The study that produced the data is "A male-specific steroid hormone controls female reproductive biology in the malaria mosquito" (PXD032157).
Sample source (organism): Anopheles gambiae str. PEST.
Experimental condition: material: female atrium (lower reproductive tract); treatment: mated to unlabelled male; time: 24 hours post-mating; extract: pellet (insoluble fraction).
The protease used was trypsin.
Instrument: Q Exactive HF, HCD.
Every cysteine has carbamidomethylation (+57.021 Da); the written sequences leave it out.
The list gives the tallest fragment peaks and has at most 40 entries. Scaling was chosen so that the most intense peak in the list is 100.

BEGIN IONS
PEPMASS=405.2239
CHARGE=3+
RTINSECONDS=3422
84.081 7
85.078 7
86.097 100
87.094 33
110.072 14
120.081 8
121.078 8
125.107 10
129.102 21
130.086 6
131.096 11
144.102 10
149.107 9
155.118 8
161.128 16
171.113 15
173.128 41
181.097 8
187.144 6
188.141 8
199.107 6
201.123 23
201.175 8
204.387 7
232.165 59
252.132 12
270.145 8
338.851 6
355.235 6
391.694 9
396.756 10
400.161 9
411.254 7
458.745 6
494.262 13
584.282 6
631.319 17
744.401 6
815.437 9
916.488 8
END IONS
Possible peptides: not identified